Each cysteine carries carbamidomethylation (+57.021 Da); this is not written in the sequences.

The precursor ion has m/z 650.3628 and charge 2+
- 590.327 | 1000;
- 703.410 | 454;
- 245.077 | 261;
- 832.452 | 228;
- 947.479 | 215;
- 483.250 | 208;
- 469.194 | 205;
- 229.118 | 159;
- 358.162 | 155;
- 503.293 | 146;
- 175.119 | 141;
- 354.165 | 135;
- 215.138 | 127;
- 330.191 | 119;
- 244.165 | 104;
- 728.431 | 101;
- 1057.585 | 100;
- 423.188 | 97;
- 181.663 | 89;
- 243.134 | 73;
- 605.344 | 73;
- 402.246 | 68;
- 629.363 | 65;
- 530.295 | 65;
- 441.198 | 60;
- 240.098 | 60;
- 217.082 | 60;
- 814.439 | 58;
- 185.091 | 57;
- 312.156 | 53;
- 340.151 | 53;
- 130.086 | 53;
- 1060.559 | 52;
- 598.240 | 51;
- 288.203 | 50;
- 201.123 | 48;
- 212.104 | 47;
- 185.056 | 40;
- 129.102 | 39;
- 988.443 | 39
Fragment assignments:
* 244.165 = y2
* 530.295 = y6
* 629.363 = y7
* 728.431 = y8
* 1057.585 = y11
* 243.134 = b2
* 358.162 = b3
* 129.102 = y1-H2O
* 130.086 = y1-NH3
* 340.151 = b3-H2O
* 441.198 = b4-H2O
* 215.138 = a2
Peptide candidates: {"IEDTLVVAGGTPK": "high, 99%"}
Chemical formula: C57H98N14O20
Monoisotopic mass: 1298.7082 Da
Taxon: Mycobacterium tuberculosis
Measured neutral mass: 1298.711 Da

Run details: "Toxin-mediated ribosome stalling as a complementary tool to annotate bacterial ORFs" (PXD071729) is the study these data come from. Sample organism: Mycobacterium tuberculosis H37Rv. Proteolytic enzyme: trypsin. Acquired on Orbitrap Eclipse.